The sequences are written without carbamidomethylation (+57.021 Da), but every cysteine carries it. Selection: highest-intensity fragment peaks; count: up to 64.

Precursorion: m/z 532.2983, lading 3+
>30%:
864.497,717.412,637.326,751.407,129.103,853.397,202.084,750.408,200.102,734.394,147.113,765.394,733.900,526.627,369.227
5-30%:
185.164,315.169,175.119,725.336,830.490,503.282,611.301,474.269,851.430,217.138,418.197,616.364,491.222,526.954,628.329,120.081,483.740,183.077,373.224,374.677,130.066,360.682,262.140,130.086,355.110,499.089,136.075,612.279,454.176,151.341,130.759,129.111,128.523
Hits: {"KLEEQHITLLQDK": 0.99}
Calculated mass: 1593.8726 Da
Mass error: +0.3 ppm
Bonds covered: 8 of 12
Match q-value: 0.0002
Protein's organism: Trichoplusia ni
Neutral mass: 1593.873 Da
Assigned peaks: 129.103 y1-H2O, 130.086 y1-NH3, 147.113 y1, 262.140 y2, 503.282 y4, 526.627 parent-NH3^3, 611.301 b5-NH3, 616.364 y5, 628.329 b5, 717.412 y6, 733.900 y12^2, 765.394 b6, 830.490 y7

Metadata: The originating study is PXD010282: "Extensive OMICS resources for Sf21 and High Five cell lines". The study covers Spodoptera frugiperda and Trichoplusia ni. Sample details: strain: High Five; material: cells; extract: tryptic peptides, high pH reversed-phase prefractionated; method: MaxQuant Andromeda peak list, HCD FTMS. Proteolysis: trypsin. Fragment m/z values are singly charged equivalents where a charge could be assigned, and as recorded otherwise.